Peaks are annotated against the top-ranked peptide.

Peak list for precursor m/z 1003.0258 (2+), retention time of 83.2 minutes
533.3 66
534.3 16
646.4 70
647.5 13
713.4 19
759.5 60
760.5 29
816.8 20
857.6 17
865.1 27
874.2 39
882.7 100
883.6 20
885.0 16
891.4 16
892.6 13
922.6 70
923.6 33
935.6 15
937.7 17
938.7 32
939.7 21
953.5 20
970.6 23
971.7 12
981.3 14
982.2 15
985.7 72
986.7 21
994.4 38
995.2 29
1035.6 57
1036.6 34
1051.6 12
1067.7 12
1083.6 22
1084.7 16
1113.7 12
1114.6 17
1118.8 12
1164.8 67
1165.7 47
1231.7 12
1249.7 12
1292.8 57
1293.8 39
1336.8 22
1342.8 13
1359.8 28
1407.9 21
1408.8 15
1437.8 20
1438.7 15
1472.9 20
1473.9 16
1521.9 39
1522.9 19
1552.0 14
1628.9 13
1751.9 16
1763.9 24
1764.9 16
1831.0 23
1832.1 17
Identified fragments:
533.3 y5
534.3 y5 13C
646.4 y6
647.5 y6 13C
713.4 b6
759.5 y7
760.5 y7 13C
882.7 y15++
922.6 y8
923.6 y8 13C
953.5 b8-NH3
970.6 b8
971.7 b8 13C
994.4 p-H2O++
1035.6 y9
1036.6 y9 13C
1083.6 b9
1084.7 b9 13C
1164.8 y10
1165.7 y10 13C
1292.8 y11
1293.8 y11 13C
1342.8 b11-NH3
1359.8 b11
1407.9 y12
1408.8 y12 13C
1472.9 b12
1473.9 b12 13C
1521.9 y13
1522.9 y13 13C
1628.9 b14
1763.9 y15
1764.9 y15 13C
1831.0 b16
1832.1 b16 13C
Putative peptide: (cam)-ALNQNDKELYILGVSDR (prob. 80%) / other (prob. 20%)
Observed mass: 2004.037 Da

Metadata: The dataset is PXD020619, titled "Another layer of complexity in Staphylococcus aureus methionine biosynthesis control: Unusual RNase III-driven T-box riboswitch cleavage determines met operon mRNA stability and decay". Material from Staphylococcus aureus subsp. aureus str. Newman was analysed. Glass-bead lysis, TCEP reduction, iodoacetamide alkylation, tryptic in-solution digest, C18 ZipTip desalting; nanoLC (20 cm C18, 180 min acetonitrile gradient) on Orbitrap Elite/Velos Pro, full scan at 60,000 resolution, top-20 CID MS/MS in ion trap. Sample conditions: strain: Newman; material: cells; medium: chemically defined medium without methionine; treatment: methionine addition after methionine deprivation; dose: 10 mM methionine; time: 60 min after methionine addition; method: Orbitrap Elite, label-free. Cleaved with trypsin. The spectra were recorded with CID fragmentation. Low-resolution MS/MS; allow 0.5 m/z on fragment masses.